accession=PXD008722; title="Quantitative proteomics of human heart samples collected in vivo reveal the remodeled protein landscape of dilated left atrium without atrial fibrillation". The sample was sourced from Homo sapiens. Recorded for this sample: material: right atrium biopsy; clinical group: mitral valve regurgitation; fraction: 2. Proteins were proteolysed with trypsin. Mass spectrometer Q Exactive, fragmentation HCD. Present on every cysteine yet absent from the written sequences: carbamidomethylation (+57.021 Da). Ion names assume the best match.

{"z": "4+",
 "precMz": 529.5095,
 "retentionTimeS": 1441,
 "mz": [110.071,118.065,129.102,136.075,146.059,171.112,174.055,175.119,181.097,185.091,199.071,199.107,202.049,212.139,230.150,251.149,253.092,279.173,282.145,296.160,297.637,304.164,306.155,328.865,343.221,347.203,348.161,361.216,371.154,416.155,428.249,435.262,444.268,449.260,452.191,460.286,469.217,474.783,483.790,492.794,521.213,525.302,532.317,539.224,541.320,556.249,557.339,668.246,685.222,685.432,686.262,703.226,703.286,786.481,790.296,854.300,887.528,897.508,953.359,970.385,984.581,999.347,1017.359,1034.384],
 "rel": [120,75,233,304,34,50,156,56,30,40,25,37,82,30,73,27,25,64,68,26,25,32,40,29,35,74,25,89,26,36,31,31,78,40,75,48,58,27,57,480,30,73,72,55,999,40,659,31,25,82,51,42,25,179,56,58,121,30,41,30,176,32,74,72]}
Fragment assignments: y10²⁺ = 541.320; y5 = 557.339; y9²⁺ = 492.794; y7 = 786.481; y9 = 984.581; y8 = 887.528; Imm-H = 110.071; y10³⁺ = 361.216; y6 = 685.432; y8²⁺ = 444.268; y3 = 347.203; internal TK = 230.150; internal PPTTK = 525.302; b8 = 1034.384; y10-H2O²⁺ = 532.317; y5²⁺ = 279.173; b3 = 469.217; y9-H2O²⁺ = 483.790; y1 = 175.119; internal PT-CO = 171.112; y4 = 460.286; b4 = 556.249; internal PT = 199.107; y6²⁺ = 343.221; a2 = 304.164; internal PTTK = 428.249; y8-H2O²⁺ = 435.262; internal TK-H2O = 212.139; b8-CH4SO = 970.385; internal PT-H2O = 181.097; y9³⁺ = 328.865; internal LH = 251.149; internal PPT = 296.160; b5 = 703.286
Leading candidate: W(diox)LHSM(ox)TDDPPTTKPLTAR
Posterior probability: 90%
Chemical formula: C91H143N25O31S | Theoretical neutral mass: 2114.0103 Da | Precursor mass error: -0.6 ppm | Bond coverage: 12 of 17 | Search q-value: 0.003 | Organism: Homo sapiens | Observed mass: 2114.009 Da | Residues whose order the peaks leave open: W1-H3, T6-D8, T16-A17